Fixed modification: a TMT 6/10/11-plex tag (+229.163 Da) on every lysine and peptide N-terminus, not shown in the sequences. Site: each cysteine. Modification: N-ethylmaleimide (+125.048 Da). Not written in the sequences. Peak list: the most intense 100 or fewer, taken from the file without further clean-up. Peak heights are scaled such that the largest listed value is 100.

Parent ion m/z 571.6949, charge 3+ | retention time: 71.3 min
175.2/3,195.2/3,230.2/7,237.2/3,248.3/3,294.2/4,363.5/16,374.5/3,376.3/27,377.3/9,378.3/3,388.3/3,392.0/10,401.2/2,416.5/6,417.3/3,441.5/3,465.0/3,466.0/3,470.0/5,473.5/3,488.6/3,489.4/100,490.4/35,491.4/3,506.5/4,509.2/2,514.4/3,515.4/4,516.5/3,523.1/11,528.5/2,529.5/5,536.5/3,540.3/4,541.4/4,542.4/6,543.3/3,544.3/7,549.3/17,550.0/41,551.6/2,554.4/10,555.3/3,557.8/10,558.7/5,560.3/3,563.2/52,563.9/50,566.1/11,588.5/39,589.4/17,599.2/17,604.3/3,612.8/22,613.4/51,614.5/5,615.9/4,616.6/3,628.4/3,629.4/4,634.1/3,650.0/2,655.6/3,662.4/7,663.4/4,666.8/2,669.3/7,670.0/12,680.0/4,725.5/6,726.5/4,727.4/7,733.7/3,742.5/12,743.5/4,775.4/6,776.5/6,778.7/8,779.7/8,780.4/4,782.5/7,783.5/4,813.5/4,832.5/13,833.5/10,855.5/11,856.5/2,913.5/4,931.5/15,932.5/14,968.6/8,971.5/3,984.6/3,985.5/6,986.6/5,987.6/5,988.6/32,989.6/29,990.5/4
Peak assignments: 376.3 [y1 +K] | 489.4 [y2 +I] | 588.5 [y3 +V] | 725.5 [y4 +H] | 363.5 [y4++] | 782.5 [y5 +G] | 392.0 [y5++] | 662.4 [b3 +WFV] | 775.4 [b4 +L] | 832.5 [b5 +G] | 931.5 [b6 +V] | 988.6 [b7 +G] | 612.8 [b9++ +HV] | 554.4 [b8-H2O++] | 563.2 [b8++ or b2] | 566.1 [precursor-H2O+++] | 377.3 [y1 isotope] | 490.4 [y2 isotope] | 589.4 [y3 isotope] | 663.4 [b3 isotope] | 726.5 [y4 isotope] | 783.5 [y5 isotope]
Possible peptides:
* WFVLGVGHVIK | 99%
Molecular formula: C79[13C]8H135N17[15N]2O16
Calculated mass: 1712.0543 Da
Mass error: +5.0 ppm
Explained intensity: 45%
Bond coverage: 8 of 10
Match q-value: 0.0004
From protein: Peptidyl-prolyl cis-trans isomerase FKBP7 (Fkbp7, O54998)
Protein's organism: Mus musculus
Neutral mass: 1712.063 Da

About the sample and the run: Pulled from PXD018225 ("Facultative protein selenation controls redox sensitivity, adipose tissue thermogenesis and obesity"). The biological material was derived from Mus musculus. Enzymatic digestion was performed using trypsin. The peptide ions were fragmented by CID; the mass spectrometer was LTQ Orbitrap Velos. Expect fragment mass errors of up to 0.5 m/z.